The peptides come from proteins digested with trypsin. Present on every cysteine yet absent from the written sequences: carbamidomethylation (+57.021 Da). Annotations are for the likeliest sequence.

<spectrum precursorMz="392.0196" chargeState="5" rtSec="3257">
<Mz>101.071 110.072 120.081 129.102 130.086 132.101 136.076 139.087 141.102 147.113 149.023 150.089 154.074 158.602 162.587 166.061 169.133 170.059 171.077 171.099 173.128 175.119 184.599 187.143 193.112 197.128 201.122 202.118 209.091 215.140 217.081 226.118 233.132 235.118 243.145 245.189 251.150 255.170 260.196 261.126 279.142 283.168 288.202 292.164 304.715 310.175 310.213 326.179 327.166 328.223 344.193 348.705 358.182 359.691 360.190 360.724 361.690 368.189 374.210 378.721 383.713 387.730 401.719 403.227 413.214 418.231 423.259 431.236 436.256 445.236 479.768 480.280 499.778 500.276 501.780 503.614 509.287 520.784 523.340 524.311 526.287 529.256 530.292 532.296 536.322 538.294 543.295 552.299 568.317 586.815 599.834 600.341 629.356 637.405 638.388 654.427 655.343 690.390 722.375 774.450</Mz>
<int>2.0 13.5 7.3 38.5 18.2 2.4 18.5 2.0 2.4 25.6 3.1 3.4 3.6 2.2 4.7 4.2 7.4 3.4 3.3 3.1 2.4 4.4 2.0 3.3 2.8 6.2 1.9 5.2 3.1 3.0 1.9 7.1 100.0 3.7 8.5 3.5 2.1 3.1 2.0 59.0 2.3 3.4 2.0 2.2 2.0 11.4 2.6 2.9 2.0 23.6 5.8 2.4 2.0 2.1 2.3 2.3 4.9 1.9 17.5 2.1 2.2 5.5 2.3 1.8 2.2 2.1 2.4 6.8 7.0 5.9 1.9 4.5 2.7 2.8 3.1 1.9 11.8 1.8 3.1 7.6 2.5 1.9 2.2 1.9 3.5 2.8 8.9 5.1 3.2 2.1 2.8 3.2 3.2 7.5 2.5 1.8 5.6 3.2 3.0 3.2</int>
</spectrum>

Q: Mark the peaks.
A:
147.113 y1
310.175 y2
423.259 y3
524.311 y4
774.450 y6
387.730 y6++
436.256 y7++
479.768 y8++
536.322 y9++
480.280 y12+++
509.287 y13+++
538.294 y14+++
243.145 b2
344.193 b3
499.778 b9++
543.295 b10++
129.102 y1-H2O
130.086 y1-NH3
292.164 y2-H2O
378.721 y6-H2O++
226.118 b2-NH3
326.179 b3-H2O
327.166 b3-NH3
413.214 b4-H2O
310.213 int(LTI-H2O)
328.223 int(LTI)
358.182 int(SNR)
110.072 imm(H)
136.076 imm(Y)
500.276 b9++ isotope

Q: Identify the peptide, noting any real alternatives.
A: KNTSSNRPLSPHLTIYK
Chance of being right: 99%
Close rivals: none

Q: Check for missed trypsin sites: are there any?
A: Total missed: 1 (after K1).

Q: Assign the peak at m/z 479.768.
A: m/z 479.768 corresponds to y8++, i.e. the last 8 residues (SPHLTIYK), charge 2+.

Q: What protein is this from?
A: Succinate dehydrogenase cytochrome b560 subunit, mitochondrial (Sdhc, Q9CZB0), residues 44 to 60.

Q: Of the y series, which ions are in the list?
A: y1, y2, y3, y4, y6, y7, y8, y9, y12, y13 and y14.